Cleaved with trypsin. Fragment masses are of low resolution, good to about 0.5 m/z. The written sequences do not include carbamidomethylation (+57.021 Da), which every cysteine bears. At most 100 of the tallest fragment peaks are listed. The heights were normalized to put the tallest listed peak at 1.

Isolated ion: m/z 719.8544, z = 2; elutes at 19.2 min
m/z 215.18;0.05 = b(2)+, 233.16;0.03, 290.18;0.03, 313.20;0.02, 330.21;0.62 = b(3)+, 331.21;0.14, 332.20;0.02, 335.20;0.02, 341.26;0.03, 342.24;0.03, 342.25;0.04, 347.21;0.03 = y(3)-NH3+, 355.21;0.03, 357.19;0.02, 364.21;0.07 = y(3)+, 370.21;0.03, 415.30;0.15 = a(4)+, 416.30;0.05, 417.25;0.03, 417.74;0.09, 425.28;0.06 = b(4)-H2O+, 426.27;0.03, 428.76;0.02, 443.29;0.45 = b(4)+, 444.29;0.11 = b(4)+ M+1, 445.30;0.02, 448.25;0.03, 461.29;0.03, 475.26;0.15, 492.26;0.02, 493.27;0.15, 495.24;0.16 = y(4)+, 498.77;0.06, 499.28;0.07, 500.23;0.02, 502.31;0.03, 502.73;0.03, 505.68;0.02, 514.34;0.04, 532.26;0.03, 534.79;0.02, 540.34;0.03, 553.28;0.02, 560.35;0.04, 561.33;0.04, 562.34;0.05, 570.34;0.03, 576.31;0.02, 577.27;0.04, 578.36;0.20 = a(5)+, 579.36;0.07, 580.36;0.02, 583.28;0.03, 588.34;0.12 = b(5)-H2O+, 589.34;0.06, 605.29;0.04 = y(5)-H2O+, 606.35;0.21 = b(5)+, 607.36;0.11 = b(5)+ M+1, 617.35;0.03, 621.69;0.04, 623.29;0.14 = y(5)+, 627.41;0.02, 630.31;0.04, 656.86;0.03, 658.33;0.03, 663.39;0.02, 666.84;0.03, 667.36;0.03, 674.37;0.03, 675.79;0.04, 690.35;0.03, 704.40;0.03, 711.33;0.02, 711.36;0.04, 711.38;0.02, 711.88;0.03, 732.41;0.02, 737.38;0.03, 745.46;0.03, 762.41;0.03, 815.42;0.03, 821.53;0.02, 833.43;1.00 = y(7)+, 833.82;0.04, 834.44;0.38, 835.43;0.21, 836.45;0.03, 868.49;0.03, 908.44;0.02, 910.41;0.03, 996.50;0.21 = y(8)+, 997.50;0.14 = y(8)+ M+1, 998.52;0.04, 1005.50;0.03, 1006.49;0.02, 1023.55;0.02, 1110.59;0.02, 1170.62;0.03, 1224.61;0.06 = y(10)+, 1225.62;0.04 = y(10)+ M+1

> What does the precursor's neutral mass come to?
Computed: 1437.694 Da. Method: (m/z − 1.00728) × 2.

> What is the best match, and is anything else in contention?
TIDLYPIQMCGK
Estimated probability: 99%
Other possibilities: none found